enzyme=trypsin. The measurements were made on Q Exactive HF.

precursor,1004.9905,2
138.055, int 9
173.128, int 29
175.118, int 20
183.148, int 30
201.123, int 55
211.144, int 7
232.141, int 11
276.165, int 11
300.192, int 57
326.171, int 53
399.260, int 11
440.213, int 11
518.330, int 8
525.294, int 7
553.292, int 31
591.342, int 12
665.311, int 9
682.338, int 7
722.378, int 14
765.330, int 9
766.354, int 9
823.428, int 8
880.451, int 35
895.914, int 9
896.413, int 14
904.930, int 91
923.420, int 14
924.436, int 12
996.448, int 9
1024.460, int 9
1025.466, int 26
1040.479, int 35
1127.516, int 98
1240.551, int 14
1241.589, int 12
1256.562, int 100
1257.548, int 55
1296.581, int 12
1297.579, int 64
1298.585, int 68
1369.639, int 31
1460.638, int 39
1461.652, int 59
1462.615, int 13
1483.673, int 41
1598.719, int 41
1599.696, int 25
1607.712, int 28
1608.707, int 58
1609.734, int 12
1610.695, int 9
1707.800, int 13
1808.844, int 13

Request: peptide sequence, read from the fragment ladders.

Charge 2+ and m/z 1004.9905 put the neutral mass of the precursor at 2007.966 Da.

y ladder, read from the C-terminal end, beginning with water plus a proton (19.018):
y1 175.118: +156.100 = R
y2 276.165: +101.047 = T
y? 591.342: +315.177 = an unresolved gap
y? 722.378: +131.036 = M
y? 823.428: +101.050 = T
y? 880.451: +57.023 = G
y? 1040.479: +160.028 = C(+57.02)
y? 1127.516: +87.037 = S
y? 1256.562: +129.046 = E
y? 1369.639: +113.077 = L/I
y? 1483.673: +114.034 = N
y? 1598.719: +115.046 = D
y? 1808.844: +210.125 = a gap, perhaps L/I + P
Gap from the last y ion to MH+: 200.13 = a gap, perhaps L/I + S, or T + V

Sequence with mass gaps: {200.13}{210.125}DNLESC(cam)GTM{315.177}TR. Mass does not tell L from I, so L stands for either.

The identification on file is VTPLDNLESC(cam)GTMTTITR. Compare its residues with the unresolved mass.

200.13 Da is VT, whose residues add up to 200.116.
210.125 Da is PL, whose residues add up to 210.137.
315.177 Da is TTI, whose residues add up to 315.179.
Its calculated mass is 2007.961 Da, and the precursor gives 2007.966.

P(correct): 99%
Fragment matches:
a2	173.128
y1	175.118
internal PL-CO	183.148
b2	201.123
internal PL	211.144
y2	276.165
internal PLD	326.171
internal PLDN	440.213
internal PLDNL	553.292
y5	591.342
internal PLDNLE	682.338
y6	722.378
y7	823.428
y8	880.451
y16-H2O^2	895.914
y16-NH3^2	896.413
y16^2	904.930
y9	1040.479
y10	1127.516
y11	1256.562
y12	1369.639
y13	1483.673
y14	1598.719
y16	1808.844